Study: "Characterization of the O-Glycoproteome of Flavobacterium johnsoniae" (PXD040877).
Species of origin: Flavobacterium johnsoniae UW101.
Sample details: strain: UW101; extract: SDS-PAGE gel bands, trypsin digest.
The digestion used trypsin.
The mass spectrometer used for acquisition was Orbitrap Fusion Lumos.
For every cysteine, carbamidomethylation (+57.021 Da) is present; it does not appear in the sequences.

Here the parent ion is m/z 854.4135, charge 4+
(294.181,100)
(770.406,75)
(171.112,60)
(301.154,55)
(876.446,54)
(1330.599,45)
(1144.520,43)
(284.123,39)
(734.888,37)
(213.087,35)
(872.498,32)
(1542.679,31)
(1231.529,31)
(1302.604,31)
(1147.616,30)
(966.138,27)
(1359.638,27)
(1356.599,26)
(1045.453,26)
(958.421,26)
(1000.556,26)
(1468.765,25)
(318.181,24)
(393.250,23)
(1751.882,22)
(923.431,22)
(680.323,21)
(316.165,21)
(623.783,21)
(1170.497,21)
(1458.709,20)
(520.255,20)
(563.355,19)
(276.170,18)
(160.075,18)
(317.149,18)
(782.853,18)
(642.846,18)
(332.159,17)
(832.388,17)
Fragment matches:
| m/z | ion |
|---|---|
| 294.181 | y2 +FK |
| 393.250 | y3 +V |
| 563.355 | y5 +GL |
| 872.498 | y8 +HTA |
| 1000.556 | y9 +Q |
| 1147.616 | y10 +F |
| 642.846 | y11++ +H |
| 1468.765 | y13 +PS |
| 734.888 | y13++ |
| 770.406 | y14++ +A |
| 1751.882 | y16 +PD |
| 876.446 | y16++ |
| 520.255 | b3 +(+42.01)-YKW |
| 782.853 | b14++ |
| 832.388 | b15++ +V |
| 276.170 | y2-H2O |
| 316.165 | b2-H2O |
| 317.149 | b2-NH3 |
| 171.112 | int. GL |
| 213.087 | int. PD |
| 284.123 | int. PDA |
Rank 1: (+42.01)-YKWSVSGDREDAAGVPDAPSHFQHTAGLVFK, 35%
Observed mass: 3413.625 Da